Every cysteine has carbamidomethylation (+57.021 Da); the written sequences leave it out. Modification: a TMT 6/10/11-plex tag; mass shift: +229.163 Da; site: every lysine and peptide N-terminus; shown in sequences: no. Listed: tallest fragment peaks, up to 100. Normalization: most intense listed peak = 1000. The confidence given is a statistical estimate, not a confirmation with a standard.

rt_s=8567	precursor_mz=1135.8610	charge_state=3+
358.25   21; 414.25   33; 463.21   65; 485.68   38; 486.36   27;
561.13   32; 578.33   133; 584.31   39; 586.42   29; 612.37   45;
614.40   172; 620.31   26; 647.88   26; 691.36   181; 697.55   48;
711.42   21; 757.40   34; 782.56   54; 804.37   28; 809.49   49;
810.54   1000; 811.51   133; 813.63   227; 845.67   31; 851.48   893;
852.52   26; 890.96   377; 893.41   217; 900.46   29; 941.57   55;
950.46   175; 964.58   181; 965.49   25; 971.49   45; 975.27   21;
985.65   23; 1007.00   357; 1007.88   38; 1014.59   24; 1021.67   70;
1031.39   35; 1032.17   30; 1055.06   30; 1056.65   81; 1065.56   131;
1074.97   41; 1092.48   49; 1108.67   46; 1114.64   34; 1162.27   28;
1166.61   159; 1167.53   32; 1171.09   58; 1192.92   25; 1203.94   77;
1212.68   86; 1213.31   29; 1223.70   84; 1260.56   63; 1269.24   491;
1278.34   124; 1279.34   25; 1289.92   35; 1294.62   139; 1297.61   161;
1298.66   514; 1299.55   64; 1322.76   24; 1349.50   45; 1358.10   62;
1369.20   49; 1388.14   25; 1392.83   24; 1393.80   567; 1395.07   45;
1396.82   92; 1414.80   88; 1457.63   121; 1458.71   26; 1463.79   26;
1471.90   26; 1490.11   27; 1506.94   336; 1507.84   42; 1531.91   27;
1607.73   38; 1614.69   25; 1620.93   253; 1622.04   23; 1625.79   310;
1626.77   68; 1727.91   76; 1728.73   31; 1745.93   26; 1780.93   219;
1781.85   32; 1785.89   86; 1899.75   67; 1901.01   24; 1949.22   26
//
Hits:
1) QQQPVPNSDAVLNCPACMTTLCLDCQR: confident, 99%
PTMs: only the fixed ones
Elemental formula: C135[13C]4H230N41[15N]O47S5
Theoretical neutral mass: 3404.5607 Da
Bonds covered: 22 of 26
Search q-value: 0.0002
From protein: E2F-associated phosphoprotein (EAPP, Q56P03)
Position in protein: 168-194
Protein's organism: Homo sapiens
Measured neutral mass: 3404.561 Da
Marked peaks: 463.21 y3 | 578.33 y4 | 691.36 y5 | 851.48 y6 | 964.58 y7 | 1065.56 y8 | 1166.61 y9 | 1297.61 y10 | 1457.63 y11 | 1625.79 y13 | 813.63 y13^2+ | 1785.89 y14 | 893.41 y14^2+ | 1899.75 y15 | 950.46 y15^2+ | 1007.00 y16^2+ | 1056.65 y17^2+ | 1298.66 y22^2+ | 1396.82 y24^2+ | 358.25 b1 | 486.36 b2 | 614.40 b3 | 711.42 b4 | 810.54 b5 | 1021.67 b7 | 1108.67 b8 | 1223.70 b9 | 1294.62 b10 | 1393.80 b11 | 1506.94 b12 | 1620.93 b13 | 1780.93 b14 | 890.96 b14^2+ | 1055.06 b17^2+ | 1171.09 b19^2+ | 1278.34 b21^2+ | 1414.80 b23^2+ | 1212.68 b20-18^2+ | 1269.24 b21-18^2+ | 586.42 a3 | 782.56 a5 | 811.51 b5 13C | 852.52 y6 13C | 965.49 y7 13C | 1167.53 y9 13C | 1458.71 y11 13C | 1507.84 b12 13C | 1622.04 b13 13C | 1626.77 y13 13C | 1781.85 b14 13C

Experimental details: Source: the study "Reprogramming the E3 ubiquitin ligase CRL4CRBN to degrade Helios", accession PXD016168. Biological source: Homo sapiens. Sample conditions: run type: fraction series; strain: Jurkat; material: cells; health: T-cell acute lymphoblastic leukemia cell line; time: 4 hours; tmt channels: vehicle (DMSO) x3, ALV1 1 µM, ALV2 1 µM; fraction: 18. The digesting enzyme was trypsin. Tandem mass spectra were obtained on Orbitrap Fusion Lumos by means of CID fragmentation. Fragment tolerance: 0.5 m/z.